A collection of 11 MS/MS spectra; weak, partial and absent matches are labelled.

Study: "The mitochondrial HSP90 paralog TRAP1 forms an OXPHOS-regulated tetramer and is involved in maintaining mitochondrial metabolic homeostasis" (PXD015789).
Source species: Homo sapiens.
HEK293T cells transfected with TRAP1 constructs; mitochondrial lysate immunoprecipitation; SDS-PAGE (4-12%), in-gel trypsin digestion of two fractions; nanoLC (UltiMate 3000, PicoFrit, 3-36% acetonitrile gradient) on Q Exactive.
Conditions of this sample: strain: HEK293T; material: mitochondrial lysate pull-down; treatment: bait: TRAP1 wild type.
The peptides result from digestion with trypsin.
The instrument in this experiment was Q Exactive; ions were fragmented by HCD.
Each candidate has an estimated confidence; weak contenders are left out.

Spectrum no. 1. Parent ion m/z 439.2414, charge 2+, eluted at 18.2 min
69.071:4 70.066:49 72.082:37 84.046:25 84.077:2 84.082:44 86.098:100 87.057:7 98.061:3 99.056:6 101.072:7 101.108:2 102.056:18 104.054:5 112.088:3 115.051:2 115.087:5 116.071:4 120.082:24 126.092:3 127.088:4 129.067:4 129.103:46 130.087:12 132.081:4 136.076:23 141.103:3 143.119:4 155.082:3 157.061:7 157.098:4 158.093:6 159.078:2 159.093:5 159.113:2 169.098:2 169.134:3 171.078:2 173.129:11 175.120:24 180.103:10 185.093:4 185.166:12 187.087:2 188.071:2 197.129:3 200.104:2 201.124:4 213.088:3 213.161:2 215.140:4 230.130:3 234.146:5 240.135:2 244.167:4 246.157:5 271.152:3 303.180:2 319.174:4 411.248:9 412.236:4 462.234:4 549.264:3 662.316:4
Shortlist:
  KISSESAR (prob. 95%)
Modified residues: none | Precursor mass error: +2.0 ppm | Matched intensity: 38% | Taxon: Homo sapiens | Order not shown by the fragments: K1-S3, E5-S6
Assigned peaks:
m/z 86.098: Imm-L/I
m/z 84.082: Imm-K-NH3
m/z 84.046: Imm-E-H2O
m/z 175.120: y1
m/z 102.056: Imm-E
m/z 158.093: y1-NH3
m/z 246.157: y2
m/z 462.234: y4
m/z 112.088: Imm-R-NH3
m/z 549.264: y5
m/z 101.108: a1

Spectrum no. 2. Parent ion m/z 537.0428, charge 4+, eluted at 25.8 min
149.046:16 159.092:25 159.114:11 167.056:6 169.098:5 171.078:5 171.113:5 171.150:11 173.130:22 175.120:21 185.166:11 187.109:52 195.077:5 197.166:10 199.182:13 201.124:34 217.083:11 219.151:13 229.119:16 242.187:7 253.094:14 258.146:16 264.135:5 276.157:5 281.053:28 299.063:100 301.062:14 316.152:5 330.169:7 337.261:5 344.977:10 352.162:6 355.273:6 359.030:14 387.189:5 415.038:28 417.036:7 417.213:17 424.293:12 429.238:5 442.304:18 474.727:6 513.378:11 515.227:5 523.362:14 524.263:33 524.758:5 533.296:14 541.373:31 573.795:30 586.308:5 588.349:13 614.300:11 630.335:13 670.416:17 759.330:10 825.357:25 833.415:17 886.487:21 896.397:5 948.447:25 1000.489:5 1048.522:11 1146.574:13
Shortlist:
  KLISVETDIVVDHYKEEK (prob. 99%)
Modified residues: none | Precursor mass error: +2.6 ppm | Matched intensity: 38% | Taxon: Homo sapiens | Order not shown by the fragments: K1-L2, T7-D8, H13-Y14, K15-E16, E17-K18
Assigned peaks:
m/z 524.263: y8++
m/z 541.373: b5
m/z 573.795: y9++
m/z 948.447: y7
m/z 886.487: b8
m/z 442.304: b4
m/z 833.415: y6
m/z 417.213: y6++
m/z 670.416: b6
m/z 258.146: y2-H2O
m/z 523.362: b5-H2O
m/z 533.296: y4
m/z 630.335: y10++
m/z 1146.574: y9
m/z 424.293: b4-H2O
m/z 513.378: a5
m/z 330.169: int. VET
m/z 242.187: b2
m/z 474.727: y7++
m/z 352.162: int. VDH
m/z 355.273: b3
m/z 387.189: y3-H2O
m/z 316.152: int. SVE
m/z 337.261: b3-H2O
m/z 429.238: int. ISVE
m/z 515.227: int. VDHY
m/z 276.157: y2

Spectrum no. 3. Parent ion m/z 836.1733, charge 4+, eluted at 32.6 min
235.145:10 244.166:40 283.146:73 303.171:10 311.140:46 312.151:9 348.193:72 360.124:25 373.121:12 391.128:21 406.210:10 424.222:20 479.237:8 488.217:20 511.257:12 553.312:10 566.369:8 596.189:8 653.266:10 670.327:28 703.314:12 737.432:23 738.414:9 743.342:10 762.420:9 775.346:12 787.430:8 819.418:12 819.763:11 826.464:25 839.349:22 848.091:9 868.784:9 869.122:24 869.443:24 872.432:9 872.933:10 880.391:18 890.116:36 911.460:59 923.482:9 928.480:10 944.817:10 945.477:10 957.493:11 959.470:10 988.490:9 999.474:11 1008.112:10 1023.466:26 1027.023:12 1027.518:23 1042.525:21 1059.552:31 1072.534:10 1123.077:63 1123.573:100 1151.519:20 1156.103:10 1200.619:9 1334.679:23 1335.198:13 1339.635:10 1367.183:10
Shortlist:
  SIFYVPDM[Oxidation]KPSM[Oxidation]FDVSRELGSSVALYSRK (prob. 90%)
Modified residues: oxidation on M8 and oxidation on M12 | Precursor mass error: +5.1 ppm | Matched intensity: 34% | Taxon: Homo sapiens | Order not shown by the fragments: S1-F3, P6-K9, P10-D14, V15-V23, A24-L25, Y26-K29
Assigned peaks:
m/z 1123.573: y20++ isotope
m/z 348.193: b3
m/z 1123.077: y20++
m/z 911.460: y24+++
m/z 360.124: int. PDM[Oxidation]
m/z 826.464: y15++
m/z 737.432: y6
m/z 488.217: int. PDM[Oxidation]K
m/z 424.222: int. IFY
m/z 511.257: b4
m/z 553.312: y4

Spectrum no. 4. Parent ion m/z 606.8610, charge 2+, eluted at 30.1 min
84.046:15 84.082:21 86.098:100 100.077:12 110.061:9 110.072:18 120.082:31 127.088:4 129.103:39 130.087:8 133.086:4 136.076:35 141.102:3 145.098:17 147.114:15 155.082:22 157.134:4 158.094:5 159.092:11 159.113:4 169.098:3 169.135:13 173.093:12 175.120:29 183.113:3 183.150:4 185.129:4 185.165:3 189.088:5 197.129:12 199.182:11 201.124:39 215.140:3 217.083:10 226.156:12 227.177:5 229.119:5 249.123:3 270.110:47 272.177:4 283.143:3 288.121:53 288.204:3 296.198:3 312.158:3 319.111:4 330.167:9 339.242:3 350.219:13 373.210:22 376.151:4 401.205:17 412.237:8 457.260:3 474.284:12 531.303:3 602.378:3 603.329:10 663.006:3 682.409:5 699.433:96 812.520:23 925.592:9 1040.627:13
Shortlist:
  ATDILPKWLR (prob. 99%)
Modified residues: none | Precursor mass error: +4.0 ppm | Matched intensity: 69% | Taxon: Homo sapiens | Order not shown by the fragments: A1-T2
Assigned peaks:
m/z 86.098: Imm-L/I
m/z 699.433: y5
m/z 288.121: b3
m/z 270.110: b3-H2O
m/z 201.124: int. DI-CO
m/z 175.120: y1
m/z 812.520: y6
m/z 155.082: b2-H2O
m/z 373.210: a4
m/z 84.082: Imm-K-NH3
m/z 145.098: a2
m/z 401.205: b4
m/z 350.219: y5++
m/z 1040.627: y8
m/z 226.156: int. PK
m/z 474.284: y3
m/z 173.093: b2
m/z 159.092: Imm-W
m/z 199.182: int. IL-CO
m/z 217.083: int. TD
m/z 925.592: y7
m/z 330.167: int. TDI
m/z 412.237: int. PKW
m/z 158.094: y1-NH3
m/z 189.088: int. TD-CO
m/z 682.409: y5-NH3
m/z 229.119: int. DI
m/z 227.177: int. IL
m/z 312.158: int. TDI-H2O
m/z 339.242: int. LPK
m/z 457.260: y3-NH3
m/z 288.204: y2
m/z 602.378: y4

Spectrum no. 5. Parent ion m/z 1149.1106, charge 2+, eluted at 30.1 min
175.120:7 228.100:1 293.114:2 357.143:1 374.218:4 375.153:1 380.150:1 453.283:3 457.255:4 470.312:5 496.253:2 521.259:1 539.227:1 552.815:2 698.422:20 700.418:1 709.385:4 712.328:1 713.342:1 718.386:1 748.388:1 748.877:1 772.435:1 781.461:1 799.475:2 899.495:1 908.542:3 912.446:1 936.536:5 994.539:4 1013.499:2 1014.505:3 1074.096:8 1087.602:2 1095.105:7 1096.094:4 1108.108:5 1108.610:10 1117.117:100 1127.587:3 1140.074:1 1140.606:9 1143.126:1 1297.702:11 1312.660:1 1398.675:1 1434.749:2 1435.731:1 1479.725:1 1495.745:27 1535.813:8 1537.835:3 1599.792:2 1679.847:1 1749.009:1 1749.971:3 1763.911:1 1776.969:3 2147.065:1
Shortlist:
  VTLRLDTHPAMVTVLEM[Oxidation]GAAR (prob. 90%)
Modified residues: oxidation on M17 | Precursor mass error: +1.5 ppm | Matched intensity: 65% | Taxon: Homo sapiens | Order not shown by the fragments: V1-R4, L5-D6, P9-A10, M11-T13, V14-E16, G18-A20
Assigned peaks:
m/z 1117.117: precursor-CH4SO++
m/z 698.422: b6
m/z 1297.702: y13-CH4SO
m/z 1140.606: precursor-NH3++
m/z 1535.813: y15-CH4SO
m/z 175.120: y1
m/z 936.536: b8
m/z 470.312: b4
m/z 457.255: y5-CH4SO
m/z 709.385: b13-H2O++
m/z 374.218: y4
m/z 908.542: a8
m/z 453.283: b4-NH3
m/z 1776.969: b16
m/z 799.475: b7
m/z 1599.792: y15
m/z 1087.602: b10-NH3
m/z 552.815: b10++
m/z 1763.911: y17-CH4SO
m/z 899.495: y9-CH4SO
m/z 521.259: y5
m/z 718.386: b13++
m/z 781.461: b7-H2O

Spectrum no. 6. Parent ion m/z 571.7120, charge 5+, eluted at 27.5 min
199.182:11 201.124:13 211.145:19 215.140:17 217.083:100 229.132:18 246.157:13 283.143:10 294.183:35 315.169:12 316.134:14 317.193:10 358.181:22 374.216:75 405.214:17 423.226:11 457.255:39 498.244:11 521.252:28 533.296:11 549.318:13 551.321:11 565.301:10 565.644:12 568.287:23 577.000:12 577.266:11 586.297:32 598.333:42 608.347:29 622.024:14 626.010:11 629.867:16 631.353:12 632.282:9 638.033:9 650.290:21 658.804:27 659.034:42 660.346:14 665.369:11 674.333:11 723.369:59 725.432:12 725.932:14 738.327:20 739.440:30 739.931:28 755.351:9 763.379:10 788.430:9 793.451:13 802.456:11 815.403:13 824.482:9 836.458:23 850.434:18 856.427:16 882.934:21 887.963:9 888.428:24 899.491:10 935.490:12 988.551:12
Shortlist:
  VTNVKVTLRLDTHPAM[Oxidation]VTVLEM[Oxidation]GAAR (prob. 90%)
Modified residues: oxidation on M16 and oxidation on M22 | Precursor mass error: +1.1 ppm | Matched intensity: 33% | Taxon: Homo sapiens | Order not shown by the fragments: V1-T2, V4-H13, P14-A15, T18-V19, A25-R26
Assigned peaks:
m/z 374.216: y4
m/z 598.333: b16+++
m/z 457.255: y5-CH4SO
m/z 586.297: y6-CH4SO
m/z 739.440: b13++
m/z 521.252: y5
m/z 650.290: y6
m/z 229.132: y2-NH3
m/z 316.134: int. PAM[Oxidation]
m/z 246.157: y2
m/z 201.124: b2
m/z 549.318: b15+++
m/z 315.169: b3
m/z 725.432: b7-NH3
m/z 631.353: b17+++
m/z 988.551: b18-NH3++
m/z 317.193: y3
m/z 763.379: y7
m/z 632.282: y6-H2O

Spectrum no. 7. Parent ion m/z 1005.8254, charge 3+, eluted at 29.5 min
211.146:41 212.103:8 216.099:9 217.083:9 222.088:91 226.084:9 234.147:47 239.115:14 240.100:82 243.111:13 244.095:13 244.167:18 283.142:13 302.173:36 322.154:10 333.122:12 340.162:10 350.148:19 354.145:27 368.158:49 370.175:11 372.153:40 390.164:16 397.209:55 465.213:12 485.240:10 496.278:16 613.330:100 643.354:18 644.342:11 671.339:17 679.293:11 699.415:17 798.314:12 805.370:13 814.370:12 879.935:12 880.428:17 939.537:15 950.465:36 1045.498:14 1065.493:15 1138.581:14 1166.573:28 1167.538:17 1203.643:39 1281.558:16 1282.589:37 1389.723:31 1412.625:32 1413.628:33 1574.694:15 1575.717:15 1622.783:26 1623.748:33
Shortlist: not identified

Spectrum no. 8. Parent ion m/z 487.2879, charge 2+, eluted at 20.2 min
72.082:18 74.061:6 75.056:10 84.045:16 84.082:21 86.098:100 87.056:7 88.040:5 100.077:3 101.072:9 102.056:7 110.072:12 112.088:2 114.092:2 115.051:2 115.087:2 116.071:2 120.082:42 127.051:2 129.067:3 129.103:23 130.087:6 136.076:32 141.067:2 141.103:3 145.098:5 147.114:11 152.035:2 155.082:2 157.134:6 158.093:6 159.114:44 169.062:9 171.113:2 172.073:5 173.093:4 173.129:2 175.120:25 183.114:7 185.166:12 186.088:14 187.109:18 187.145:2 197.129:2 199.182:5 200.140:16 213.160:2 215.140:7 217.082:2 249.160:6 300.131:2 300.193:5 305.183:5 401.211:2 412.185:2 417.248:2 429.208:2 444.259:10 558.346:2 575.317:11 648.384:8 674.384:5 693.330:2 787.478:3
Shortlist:
  SVLVSAGNVK (prob. 70%)
Assigned peaks:
m/z 86.098: Imm-L/I
m/z 159.114: a2
m/z 129.103: y1-H2O
m/z 84.082: Imm-K-NH3
m/z 72.082: Imm-V
m/z 187.109: b2
m/z 575.317: y6
m/z 147.114: y1
m/z 87.056: Imm-N
m/z 130.087: y1-NH3
m/z 674.384: y7
m/z 300.193: b3
m/z 787.478: y8
m/z 417.248: y4

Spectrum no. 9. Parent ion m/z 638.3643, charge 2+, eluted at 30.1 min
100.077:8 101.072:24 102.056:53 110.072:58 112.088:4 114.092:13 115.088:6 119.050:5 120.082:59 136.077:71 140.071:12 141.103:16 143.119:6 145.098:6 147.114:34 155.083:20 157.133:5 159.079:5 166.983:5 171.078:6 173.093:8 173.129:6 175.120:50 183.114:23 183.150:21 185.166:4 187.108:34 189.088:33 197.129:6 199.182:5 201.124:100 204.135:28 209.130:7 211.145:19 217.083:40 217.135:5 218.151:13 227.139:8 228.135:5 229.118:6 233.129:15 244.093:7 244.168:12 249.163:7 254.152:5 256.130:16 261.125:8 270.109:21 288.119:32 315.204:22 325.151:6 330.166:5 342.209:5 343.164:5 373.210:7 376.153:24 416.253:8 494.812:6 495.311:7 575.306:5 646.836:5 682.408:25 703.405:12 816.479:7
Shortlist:
  SVSSVLSSLTPAK (prob. 85%)
Modified residues: none | Precursor mass error: +4.6 ppm | Matched intensity: 23% | Taxon: Homo sapiens | Order not shown by the fragments: S1-V2, S3-V5, S7-L9
Assigned peaks:
m/z 201.124: y2-NH3
m/z 187.108: b2
m/z 147.114: y1
m/z 315.204: y3
m/z 256.130: b3-H2O
m/z 218.151: y2
m/z 703.405: y7
m/z 416.253: y4
m/z 816.479: y8
m/z 373.210: int. VSSV
m/z 343.164: b4-H2O

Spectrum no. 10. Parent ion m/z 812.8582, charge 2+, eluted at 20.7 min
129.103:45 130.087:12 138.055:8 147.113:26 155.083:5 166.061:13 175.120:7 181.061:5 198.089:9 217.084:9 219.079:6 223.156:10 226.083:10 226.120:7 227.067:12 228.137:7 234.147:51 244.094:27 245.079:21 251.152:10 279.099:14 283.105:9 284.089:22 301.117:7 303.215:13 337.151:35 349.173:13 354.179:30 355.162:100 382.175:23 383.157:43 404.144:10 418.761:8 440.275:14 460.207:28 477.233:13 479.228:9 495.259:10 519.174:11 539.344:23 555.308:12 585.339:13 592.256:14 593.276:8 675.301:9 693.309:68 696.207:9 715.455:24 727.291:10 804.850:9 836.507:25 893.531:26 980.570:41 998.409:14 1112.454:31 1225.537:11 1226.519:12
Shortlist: no reliable match

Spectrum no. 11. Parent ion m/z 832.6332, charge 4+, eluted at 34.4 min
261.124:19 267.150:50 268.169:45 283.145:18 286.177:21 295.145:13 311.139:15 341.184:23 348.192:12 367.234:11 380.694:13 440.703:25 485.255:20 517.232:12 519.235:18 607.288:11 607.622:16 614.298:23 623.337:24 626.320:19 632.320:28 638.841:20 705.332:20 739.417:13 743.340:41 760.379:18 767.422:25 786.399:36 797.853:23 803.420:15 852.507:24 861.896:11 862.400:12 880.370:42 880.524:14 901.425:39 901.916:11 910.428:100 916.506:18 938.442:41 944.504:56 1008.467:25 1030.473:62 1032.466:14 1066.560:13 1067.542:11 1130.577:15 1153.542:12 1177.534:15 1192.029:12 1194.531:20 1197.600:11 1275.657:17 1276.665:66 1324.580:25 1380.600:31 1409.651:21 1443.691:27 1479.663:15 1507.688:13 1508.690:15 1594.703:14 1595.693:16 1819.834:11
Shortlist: no confident match